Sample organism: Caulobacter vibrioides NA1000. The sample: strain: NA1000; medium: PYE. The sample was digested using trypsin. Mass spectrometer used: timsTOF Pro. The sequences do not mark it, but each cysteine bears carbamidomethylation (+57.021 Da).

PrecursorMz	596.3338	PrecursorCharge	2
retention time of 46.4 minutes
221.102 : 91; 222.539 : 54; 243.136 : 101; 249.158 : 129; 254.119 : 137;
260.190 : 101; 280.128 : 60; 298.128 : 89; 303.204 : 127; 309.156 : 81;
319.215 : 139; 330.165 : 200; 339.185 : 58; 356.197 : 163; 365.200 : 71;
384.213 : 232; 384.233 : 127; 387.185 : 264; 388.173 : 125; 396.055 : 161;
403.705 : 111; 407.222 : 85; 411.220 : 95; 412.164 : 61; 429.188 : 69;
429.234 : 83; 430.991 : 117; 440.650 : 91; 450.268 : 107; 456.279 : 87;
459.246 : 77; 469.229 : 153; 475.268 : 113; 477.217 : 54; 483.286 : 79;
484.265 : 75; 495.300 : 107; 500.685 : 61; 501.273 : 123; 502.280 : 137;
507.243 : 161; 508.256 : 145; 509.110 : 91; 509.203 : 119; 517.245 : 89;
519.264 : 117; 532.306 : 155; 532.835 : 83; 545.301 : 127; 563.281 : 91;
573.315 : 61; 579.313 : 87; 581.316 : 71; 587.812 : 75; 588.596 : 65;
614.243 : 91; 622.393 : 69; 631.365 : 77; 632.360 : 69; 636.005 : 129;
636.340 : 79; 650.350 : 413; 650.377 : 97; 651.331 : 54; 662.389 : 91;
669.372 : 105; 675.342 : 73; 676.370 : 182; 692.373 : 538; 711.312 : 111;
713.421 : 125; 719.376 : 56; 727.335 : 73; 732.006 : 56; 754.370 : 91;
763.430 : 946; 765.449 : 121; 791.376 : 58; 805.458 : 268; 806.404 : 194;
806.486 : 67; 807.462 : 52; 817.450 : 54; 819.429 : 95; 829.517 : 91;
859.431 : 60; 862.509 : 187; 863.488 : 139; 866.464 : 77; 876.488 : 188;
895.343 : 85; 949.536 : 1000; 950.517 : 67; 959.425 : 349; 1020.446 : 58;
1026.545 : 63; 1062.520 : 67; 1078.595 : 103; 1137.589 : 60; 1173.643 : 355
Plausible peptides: {"LESVLAEFGVK": "99%"}
Formula: C55H90N12O17 | Monoisotopic mass: 1190.6547 Da | Organism: Caulobacter vibrioides | Peptide ends: one end was not made by the enzyme | Order taken from the database: G9-K11
Interpreted peaks:
303.204  y3
450.268  y4
579.313  y5
650.350  y6
763.430  y7
862.509  y8
949.536  y9
475.268  y9^2+
1078.595  y10
243.136  b2
330.165  b3
429.234  b4
411.220  b4-H2O
587.812  precursor-NH3^2+